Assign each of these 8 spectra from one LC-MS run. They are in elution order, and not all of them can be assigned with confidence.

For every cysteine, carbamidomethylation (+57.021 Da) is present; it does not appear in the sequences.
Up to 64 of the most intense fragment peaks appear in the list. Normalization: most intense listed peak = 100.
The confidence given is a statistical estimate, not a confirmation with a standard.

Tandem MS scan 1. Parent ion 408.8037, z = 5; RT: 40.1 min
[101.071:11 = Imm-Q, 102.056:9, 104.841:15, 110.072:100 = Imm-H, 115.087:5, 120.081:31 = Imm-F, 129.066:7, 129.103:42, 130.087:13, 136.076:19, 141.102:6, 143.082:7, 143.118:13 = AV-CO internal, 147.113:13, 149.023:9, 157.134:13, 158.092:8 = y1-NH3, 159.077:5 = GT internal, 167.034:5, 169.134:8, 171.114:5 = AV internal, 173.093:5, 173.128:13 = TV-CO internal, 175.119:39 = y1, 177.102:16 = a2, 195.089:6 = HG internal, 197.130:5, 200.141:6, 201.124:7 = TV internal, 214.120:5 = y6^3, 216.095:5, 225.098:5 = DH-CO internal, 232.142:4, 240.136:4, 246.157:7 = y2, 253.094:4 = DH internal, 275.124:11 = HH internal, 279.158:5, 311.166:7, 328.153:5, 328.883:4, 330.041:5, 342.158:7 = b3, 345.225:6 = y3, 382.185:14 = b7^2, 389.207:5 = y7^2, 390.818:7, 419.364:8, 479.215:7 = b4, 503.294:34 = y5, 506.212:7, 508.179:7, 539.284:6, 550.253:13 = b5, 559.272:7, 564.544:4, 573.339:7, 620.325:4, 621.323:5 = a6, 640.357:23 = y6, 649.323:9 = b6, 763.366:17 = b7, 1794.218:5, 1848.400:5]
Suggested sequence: GFHHAVNIQGSDHHGTVAR
Certainty: secure
Runners-up: -
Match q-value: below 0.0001
Protein: Arginine--tRNA ligase (argS, Q7WDQ0)
Taxon: Bordetella bronchiseptica
Measured neutral mass: 2038.982 Da

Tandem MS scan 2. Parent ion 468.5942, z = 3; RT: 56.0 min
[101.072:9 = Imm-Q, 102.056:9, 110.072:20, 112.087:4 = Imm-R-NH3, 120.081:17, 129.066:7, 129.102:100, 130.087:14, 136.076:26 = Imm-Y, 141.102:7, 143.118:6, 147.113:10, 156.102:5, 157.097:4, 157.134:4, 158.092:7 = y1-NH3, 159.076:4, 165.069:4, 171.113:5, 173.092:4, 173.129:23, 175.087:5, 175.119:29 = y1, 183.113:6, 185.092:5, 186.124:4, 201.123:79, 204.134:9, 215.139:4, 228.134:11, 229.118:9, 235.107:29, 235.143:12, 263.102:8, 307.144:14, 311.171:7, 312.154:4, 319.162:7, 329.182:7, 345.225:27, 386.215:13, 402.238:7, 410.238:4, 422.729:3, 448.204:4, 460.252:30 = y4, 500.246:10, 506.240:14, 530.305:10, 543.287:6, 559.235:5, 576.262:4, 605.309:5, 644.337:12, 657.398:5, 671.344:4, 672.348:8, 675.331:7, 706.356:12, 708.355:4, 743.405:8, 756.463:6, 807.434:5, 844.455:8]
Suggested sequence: KYGIVASQPVDAR
Certainty: uncertain
Runners-up: -
Measured neutral mass: 1402.761 Da

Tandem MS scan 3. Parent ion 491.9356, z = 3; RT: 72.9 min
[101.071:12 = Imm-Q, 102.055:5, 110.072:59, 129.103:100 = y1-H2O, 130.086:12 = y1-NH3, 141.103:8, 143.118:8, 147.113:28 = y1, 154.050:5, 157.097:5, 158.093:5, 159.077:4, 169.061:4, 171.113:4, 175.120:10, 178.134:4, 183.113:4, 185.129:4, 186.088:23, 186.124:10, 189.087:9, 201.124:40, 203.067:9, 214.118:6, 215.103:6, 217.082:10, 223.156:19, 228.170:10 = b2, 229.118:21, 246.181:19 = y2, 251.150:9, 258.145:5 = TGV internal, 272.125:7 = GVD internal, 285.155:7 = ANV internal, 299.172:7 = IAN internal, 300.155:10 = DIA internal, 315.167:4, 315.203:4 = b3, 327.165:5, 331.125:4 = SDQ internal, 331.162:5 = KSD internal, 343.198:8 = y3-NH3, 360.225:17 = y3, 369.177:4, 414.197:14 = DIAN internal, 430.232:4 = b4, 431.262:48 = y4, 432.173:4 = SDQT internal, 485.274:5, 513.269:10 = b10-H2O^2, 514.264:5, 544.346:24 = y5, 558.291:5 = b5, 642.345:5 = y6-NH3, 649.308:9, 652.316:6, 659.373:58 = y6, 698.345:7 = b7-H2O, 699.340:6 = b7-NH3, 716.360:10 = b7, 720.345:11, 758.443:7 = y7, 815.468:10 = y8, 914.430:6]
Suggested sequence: VKSDQTGVDIANVK
Certainty: secure
Runners-up: -
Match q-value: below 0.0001
Measured neutral mass: 1472.785 Da

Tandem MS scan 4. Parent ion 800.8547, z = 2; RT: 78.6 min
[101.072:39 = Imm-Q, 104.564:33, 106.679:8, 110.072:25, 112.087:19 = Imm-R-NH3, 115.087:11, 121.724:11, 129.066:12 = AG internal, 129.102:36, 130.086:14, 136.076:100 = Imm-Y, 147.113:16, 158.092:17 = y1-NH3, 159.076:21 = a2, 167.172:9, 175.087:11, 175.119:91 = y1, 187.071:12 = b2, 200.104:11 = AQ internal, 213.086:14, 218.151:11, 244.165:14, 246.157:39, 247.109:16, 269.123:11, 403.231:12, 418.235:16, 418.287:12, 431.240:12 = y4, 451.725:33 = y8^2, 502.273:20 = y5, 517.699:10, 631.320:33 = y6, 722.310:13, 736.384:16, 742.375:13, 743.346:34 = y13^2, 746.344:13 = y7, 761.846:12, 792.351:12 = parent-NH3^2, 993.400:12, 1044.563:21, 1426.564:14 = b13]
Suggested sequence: DAYSFDRDEAGAQR
Certainty: secure
Runners-up: -
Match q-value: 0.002
Protein: Proline--tRNA ligase (proS, Q7WFN9)
Taxon: Bordetella bronchiseptica
Measured neutral mass: 1599.695 Da

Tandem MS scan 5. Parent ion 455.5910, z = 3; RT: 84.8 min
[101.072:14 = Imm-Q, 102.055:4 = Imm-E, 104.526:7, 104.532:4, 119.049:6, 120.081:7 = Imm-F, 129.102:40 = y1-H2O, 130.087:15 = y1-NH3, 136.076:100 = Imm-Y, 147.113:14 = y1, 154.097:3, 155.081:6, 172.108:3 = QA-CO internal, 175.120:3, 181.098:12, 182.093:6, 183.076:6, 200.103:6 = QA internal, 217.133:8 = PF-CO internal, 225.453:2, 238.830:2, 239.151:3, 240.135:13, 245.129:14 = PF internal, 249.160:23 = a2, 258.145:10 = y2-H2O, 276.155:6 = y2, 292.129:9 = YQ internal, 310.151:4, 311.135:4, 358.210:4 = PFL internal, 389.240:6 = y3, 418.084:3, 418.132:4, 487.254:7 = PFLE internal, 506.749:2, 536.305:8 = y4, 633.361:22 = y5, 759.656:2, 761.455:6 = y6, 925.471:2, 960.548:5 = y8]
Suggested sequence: LYQAQKPFLEK
Certainty: secure
Runners-up: -
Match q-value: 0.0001
Protein: ABC transporter, substrate-binding protein, family 7 (L490_2801, A0ABR4RL34)
Taxon: Bordetella bronchiseptica
Measured neutral mass: 1363.751 Da

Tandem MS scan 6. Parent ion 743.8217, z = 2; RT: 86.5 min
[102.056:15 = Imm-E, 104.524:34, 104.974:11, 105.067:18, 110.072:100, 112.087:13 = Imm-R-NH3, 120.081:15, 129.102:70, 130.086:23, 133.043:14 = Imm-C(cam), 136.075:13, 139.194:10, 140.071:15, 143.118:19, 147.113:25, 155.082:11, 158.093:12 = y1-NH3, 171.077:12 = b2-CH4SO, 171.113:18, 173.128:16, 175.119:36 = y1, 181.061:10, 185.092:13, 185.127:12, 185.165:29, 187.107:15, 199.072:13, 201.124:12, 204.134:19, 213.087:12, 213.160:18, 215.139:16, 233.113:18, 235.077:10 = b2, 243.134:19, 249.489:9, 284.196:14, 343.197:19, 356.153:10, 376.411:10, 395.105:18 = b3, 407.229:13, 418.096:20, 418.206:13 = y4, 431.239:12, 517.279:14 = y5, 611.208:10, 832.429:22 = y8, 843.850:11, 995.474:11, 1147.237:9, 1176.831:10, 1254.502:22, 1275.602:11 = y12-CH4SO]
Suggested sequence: M(+15.99)SCLM(+15.99)ESVVGGER
Certainty: probable
Runners-up: -
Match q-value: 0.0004
Protein: Anthranilate synthase component 1 (trpE, A0ABR4RLE2)
Taxon: Bordetella bronchiseptica
Measured neutral mass: 1485.629 Da

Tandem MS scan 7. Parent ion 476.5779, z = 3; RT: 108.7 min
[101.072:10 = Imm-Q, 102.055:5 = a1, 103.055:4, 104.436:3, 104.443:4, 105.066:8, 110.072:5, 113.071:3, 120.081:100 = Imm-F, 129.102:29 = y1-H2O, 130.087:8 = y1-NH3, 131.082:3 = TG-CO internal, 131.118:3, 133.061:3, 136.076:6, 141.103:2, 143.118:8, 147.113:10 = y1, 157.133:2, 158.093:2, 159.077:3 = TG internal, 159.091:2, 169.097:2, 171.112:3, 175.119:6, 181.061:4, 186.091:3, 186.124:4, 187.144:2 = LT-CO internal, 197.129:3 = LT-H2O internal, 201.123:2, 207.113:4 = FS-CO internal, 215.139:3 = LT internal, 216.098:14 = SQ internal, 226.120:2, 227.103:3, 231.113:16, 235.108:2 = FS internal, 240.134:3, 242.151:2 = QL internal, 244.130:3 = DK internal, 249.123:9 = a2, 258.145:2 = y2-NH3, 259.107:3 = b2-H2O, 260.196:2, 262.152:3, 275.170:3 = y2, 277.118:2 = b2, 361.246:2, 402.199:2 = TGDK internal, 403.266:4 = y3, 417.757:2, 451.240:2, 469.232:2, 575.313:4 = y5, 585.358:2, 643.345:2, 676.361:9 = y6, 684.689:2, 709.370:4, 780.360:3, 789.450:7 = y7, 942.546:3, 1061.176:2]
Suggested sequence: EFFSQLTGDKQK
Certainty: secure
Runners-up: -
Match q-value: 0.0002
Protein: Chaperone protein HtpG (htpG, Q7WQ31)
Taxon: Bordetella bronchiseptica
Measured neutral mass: 1426.712 Da

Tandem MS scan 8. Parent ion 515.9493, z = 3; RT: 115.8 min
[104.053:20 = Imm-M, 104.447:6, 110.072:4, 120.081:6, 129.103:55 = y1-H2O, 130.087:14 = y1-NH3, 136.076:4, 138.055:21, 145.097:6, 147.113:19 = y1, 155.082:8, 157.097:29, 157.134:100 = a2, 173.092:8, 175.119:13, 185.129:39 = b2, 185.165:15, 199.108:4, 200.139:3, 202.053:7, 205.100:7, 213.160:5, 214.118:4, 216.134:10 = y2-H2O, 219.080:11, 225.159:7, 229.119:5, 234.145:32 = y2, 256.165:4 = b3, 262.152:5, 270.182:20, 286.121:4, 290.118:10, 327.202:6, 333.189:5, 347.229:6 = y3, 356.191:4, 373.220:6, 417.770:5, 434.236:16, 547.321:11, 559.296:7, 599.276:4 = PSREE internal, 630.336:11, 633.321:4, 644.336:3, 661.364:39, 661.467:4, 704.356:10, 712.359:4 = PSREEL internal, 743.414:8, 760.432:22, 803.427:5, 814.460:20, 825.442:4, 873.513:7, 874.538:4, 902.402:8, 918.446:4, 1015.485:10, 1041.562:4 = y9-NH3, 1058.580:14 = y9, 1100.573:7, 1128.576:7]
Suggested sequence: ALATMPSREELLSK
Certainty: probable
Runners-up: -
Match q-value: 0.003
Protein: Large ribosomal subunit protein uL10 (rplJ, Q7WRE1)
Taxon: Bordetella bronchiseptica
Measured neutral mass: 1544.826 Da
Likely also present: GVLVNITASR, charge 2, m/z 515.31; its peaks: 157.097 b2, 175.119 y1, 262.152 y2, 270.182 b3, 333.189 y3, 434.236 y4, 547.321 y5, 661.364 y6, 760.432 y7, 873.513 y8

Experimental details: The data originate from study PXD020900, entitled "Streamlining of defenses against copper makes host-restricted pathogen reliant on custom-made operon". The sample was prepared from Bordetella bronchiseptica. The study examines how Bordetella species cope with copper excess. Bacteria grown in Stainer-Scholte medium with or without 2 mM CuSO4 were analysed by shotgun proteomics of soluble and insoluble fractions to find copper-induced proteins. The protein sample was treated with trypsin for digestion. The instrument used was Q Exactive.